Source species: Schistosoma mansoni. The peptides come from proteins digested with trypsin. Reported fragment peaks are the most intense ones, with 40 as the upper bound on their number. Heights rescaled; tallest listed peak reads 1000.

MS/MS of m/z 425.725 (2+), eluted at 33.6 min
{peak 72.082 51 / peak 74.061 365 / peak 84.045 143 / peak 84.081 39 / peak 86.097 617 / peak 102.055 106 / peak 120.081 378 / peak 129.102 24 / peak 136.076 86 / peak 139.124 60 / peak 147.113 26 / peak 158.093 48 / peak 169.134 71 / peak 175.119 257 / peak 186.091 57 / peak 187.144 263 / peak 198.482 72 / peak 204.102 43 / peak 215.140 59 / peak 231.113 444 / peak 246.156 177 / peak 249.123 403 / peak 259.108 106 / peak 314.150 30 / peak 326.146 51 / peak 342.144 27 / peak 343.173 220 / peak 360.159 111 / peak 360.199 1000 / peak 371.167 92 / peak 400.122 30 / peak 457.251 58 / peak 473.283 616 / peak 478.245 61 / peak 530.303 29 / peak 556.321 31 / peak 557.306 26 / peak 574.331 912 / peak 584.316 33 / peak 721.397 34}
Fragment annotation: 74.061: immonium T, 84.045: immonium E-H2O, 86.097: immonium L/I, 102.055: a1, 120.081: immonium F, 158.093: y1-NH3, 175.119: y1, 187.144: internal TI-CO, 215.140: internal TI, 246.156: y2, 249.123: a2, 259.108: b2-H2O, 343.173: y3-NH3, 360.159: b3-H2O, 360.199: y3, 473.283: y4, 556.321: y5-H2O, 557.306: y5-NH3, 574.331: y5, 721.397: y6
Assignment: EFTINAR, probability 0.99
Modified residues: none
Molecular formula: C37H59N11O12
Monoisotopic mass: 849.4345 Da
Backbone bonds with an ion: 6 of 6
Measured neutral mass: 849.435 Da
Order not fixed by the main ion series: none